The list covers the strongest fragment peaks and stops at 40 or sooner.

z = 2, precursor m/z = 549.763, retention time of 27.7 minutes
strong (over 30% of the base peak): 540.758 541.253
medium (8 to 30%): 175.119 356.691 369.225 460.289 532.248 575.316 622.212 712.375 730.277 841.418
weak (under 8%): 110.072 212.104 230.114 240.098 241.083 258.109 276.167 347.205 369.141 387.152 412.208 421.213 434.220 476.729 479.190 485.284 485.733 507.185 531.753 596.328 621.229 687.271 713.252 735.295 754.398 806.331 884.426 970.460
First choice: QEEHDLATR
Probability correct: 99%
Molecular formula: C44H71N15O18 | Theoretical neutral mass: 1097.5102 Da | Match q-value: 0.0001 | Source protein: RNA polymerase sigma factor (rpoH2, Q2K316) | Location: 23-31 | Organism: Rhizobium etli | Measured neutral mass: 1097.511 Da | Order taken from the database: none
Assigned peaks:
  110.072 immonium H
  175.119 y(1)
  230.114 a(2)
  240.098 b(2)-H2O
  241.083 b(2)-NH3
  258.109 b(2)
  276.167 y(2)
  347.205 y(3)
  356.691 y(6)^2
  369.141 b(3)-H2O
  387.152 b(3)
  412.208 y(7)-H2O^2
  421.213 y(7)^2
  460.289 y(4)
  476.729 y(8)-H2O^2
  485.733 y(8)^2
  507.185 b(4)-NH3
  540.758 parent-H2O^2
  541.253 parent-NH3^2
  575.316 y(5)
  621.229 b(5)-H2O
  622.212 b(5)-NH3
  712.375 y(6)
  735.295 b(6)-NH3
  806.331 b(7)-NH3
  841.418 y(7)
  970.460 y(8)

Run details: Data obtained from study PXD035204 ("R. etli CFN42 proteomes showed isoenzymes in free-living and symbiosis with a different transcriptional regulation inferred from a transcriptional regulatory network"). Sample origin: Rhizobium etli CFN 42. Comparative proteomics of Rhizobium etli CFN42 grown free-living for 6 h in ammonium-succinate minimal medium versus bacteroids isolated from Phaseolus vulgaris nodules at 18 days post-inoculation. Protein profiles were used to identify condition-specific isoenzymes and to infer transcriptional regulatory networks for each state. Sample details: strain: CFN42; material: free-living cells; setting: free-living culture; time: 6 h growth; medium: minimal medium with ammonium chloride and succinate. Protein cleavage by trypsin. Fragmentation was carried out by HCD, with LTQ as the instrument.